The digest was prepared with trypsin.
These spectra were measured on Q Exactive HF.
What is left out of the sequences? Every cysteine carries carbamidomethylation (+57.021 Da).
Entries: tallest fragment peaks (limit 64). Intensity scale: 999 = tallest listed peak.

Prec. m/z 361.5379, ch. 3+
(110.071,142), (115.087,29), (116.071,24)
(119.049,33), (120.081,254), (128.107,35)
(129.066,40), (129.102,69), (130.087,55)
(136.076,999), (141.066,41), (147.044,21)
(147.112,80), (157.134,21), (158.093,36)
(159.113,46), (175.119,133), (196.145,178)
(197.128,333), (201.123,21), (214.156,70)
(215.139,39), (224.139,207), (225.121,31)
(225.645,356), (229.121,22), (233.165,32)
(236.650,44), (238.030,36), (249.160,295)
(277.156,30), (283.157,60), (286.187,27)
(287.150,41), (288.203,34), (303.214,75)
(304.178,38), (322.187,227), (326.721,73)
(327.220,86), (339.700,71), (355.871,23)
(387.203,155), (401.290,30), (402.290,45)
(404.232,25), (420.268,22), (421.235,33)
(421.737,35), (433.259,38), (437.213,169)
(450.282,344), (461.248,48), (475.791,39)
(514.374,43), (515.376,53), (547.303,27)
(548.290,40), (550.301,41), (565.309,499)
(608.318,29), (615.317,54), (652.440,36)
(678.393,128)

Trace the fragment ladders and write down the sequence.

The neutral mass calculated from the precursor m/z 361.5379 and charge 3+ is 1081.592 Da.

The y series is read from the C-terminus and starts from water plus a proton (19.018):
y1 147.112: +128.094 = K
y2 303.214: +156.102 = R
y3 450.282: +147.068 = F
y4 565.309: +115.027 = D
y5 678.393: +113.084 = L/I
Interval from the last y ion to the full peptide (MH+): 404.21 = a stretch that the mass alone does not identify

From these steps alone: [gap 404.21]LDFRK. Each L may be isoleucine.

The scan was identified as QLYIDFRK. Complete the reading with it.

404.21 Da is QLY, whose residues add up to 404.206.
The peptide's calculated mass is 1081.592 Da.

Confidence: 99%
What each peak is: [(147.112, "y(1)"), (303.214, "y(2)"), (450.282, "y(3)"), (225.645, "y(3)++"), (565.309, "y(4)"), (283.157, "y(4)++"), (678.393, "y(5)"), (339.700, "y(5)++"), (421.235, "y(6)++"), (129.102, "y(1)-H2O"), (130.087, "y(1)-NH3"), (286.187, "y(2)-NH3"), (433.259, "y(3)-NH3"), (547.303, "y(4)-H2O"), (224.139, "b(2)-H2O"), (225.121, "b(2)-NH3"), (387.203, "b(3)-H2O"), (615.317, "b(5)-H2O"), (214.156, "a(2)"), (249.160, "int(LY-CO)"), (277.156, "int(LY)"), (304.178, "int(FR)"), (120.081, "F immonium"), (136.076, "Y immonium"), (421.737, "y(6)++ iso1")]